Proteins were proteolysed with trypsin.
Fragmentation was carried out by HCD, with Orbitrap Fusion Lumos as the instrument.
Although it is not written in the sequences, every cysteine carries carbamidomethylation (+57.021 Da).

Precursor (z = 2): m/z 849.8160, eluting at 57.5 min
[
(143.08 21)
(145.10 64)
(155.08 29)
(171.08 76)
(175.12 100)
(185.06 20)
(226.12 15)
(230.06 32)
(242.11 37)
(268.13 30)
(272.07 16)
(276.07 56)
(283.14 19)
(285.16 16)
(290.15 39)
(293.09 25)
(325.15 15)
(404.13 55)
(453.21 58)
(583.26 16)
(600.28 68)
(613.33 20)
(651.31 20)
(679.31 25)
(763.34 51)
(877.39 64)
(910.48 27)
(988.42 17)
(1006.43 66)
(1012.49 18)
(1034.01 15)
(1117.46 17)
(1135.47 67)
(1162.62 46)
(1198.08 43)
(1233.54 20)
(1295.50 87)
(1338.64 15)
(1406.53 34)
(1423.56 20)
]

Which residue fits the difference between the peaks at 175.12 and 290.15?
That is a gap of 115.03, so it matches asparagine (N) with deamidation (residue mass 115.03).

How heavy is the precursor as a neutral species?
Result 1697.617 Da; calc: (m/z − 1.00728) × 2.

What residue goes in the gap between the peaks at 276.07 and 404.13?
The interval measures 128.06 and matches glutamine (Q), residue mass 128.06.

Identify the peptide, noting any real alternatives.
CDQCEENYFYN(deam)R 0.99

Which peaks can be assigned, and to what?
175.12 (y(1)+), 276.07 (b(2)+), 290.15 (y(2)+), 404.13 (b(3)+), 453.21 (y(3)+), 583.26 (y(4)-NH3+), 600.28 (y(4)+), 763.34 (y(5)+), 877.39 (y(6)+), 988.42 (y(7)-H2O+), 1006.43 (y(7)+), 1117.46 (y(8)-H2O+), 1135.47 (y(8)+), 1295.50 (y(9)+), 1406.53 (y(10)-NH3+), 1423.56 (y(10)+)

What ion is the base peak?
m/z 175.12 is due to y(1)+, that is, the last residue (R), charge 1+.

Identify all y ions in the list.
y1, y2, y3, y4, y5, y6, y7, y8, y9 and y10.

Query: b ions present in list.
b2 and b3.